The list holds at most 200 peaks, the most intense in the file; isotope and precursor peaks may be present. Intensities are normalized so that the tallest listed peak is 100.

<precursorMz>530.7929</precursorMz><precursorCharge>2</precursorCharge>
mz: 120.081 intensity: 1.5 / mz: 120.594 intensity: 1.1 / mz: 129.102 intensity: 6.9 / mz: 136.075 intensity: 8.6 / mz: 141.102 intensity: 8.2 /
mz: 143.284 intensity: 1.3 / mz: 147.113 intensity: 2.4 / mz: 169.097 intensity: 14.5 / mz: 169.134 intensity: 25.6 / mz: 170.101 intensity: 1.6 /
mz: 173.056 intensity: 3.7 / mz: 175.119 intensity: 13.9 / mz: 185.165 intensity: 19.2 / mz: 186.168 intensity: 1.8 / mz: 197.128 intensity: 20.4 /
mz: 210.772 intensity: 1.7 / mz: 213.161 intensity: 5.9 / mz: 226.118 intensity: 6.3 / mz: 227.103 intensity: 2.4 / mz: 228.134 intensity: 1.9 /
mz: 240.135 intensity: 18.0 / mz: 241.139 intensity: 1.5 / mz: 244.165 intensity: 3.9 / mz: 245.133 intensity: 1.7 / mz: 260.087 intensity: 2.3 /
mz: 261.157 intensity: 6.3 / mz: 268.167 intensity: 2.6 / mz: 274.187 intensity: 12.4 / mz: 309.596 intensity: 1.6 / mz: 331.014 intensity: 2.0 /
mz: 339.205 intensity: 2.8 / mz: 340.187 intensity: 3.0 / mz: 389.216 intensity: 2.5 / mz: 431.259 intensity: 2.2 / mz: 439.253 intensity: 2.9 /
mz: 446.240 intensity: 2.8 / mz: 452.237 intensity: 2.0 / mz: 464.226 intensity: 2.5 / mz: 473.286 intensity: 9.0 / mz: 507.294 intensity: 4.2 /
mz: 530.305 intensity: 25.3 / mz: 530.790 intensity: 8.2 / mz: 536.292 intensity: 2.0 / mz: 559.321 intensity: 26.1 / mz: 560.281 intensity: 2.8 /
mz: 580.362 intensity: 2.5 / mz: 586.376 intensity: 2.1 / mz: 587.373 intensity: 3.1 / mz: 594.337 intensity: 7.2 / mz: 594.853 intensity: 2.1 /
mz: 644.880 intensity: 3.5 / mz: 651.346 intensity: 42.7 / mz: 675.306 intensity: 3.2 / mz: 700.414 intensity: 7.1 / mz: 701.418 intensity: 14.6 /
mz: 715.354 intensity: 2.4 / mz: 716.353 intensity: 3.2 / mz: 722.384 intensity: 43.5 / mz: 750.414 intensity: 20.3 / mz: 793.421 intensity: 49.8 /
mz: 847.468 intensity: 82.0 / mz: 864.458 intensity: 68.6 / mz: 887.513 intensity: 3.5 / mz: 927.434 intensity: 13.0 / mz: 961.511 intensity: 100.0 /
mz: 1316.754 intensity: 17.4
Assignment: VPAAYGVLDR [confident]
Modifications: none | Formula: C48H77N13O14 | Calculated monoisotopic mass: 1059.5713 Da | Error: -0.0 ppm | Bond coverage: 6 of 9 | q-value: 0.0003 | Precursor neutral mass: 1059.571 Da
Marked peaks: 136.075 -> imm Y, 141.102 -> PA-CO internal, 169.097 -> PA internal, 169.134 -> a(2), 170.101 -> PA internal isotope, 175.119 -> y(1), 185.165 -> VL-CO internal, 186.168 -> VL-CO internal isotope, 197.128 -> b(2), 213.161 -> VL internal, 240.135 -> PAA internal, 241.139 -> PAA internal isotope, 268.167 -> b(3), 339.205 -> b(4), 530.790 -> precursor++, 559.321 -> y(5), 722.384 -> y(6), 793.421 -> y(7), 864.458 -> y(8), 961.511 -> y(9)

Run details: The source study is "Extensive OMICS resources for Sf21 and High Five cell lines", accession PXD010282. The study covers Spodoptera frugiperda and Trichoplusia ni. Sample details: strain: High Five; material: cells; extract: tryptic peptides, high pH reversed-phase prefractionated; method: MaxQuant Andromeda peak list, HCD FTMS. Digested with trypsin. The peak lists were processed by MaxQuant, which moves fragments of known charge to their 1+ m/z.